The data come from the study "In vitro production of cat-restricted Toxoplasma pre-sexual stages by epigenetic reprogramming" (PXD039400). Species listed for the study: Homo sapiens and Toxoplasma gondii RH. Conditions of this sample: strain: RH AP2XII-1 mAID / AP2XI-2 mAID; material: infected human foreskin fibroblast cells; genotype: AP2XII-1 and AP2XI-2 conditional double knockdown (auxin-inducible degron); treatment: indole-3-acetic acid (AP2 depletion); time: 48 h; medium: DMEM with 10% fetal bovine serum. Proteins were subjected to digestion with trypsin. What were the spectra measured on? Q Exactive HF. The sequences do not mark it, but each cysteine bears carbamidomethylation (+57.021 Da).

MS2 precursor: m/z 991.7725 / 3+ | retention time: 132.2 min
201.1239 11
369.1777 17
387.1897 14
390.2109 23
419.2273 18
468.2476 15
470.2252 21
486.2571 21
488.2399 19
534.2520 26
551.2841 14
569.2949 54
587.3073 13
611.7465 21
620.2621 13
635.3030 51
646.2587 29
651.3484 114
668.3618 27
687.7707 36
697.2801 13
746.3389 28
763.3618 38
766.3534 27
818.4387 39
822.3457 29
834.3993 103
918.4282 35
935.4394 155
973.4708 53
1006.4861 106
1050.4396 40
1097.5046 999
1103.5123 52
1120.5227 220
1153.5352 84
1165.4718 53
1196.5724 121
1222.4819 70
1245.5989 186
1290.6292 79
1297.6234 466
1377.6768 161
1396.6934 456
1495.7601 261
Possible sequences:
* CVFMHFNNDGCTLSGINATAQTDANSK (0.99)
PTMs: only the fixed ones | Chemical formula: C122H189N37O44S3 | Precursor mass error: +3.5 ppm | Share of listed intensity explained: 29% | Order not fixed by the main ion series: C1-F6, C11-L13, G15-I16, A24-K27
Labelled peaks:
419.2273 → y4
534.2520 → y5
611.7465 → b10^2
635.3030 → y6
746.3389 → y7-NH3
763.3618 → y7
822.3457 → b6
834.3993 → y8
918.4282 → y9-NH3
935.4394 → y9
1006.4861 → y10
1050.4396 → b8
1103.5123 → y11-NH3
1120.5227 → y11
1165.4718 → b9
1222.4819 → b10
1290.6292 → y13
1377.6768 → y14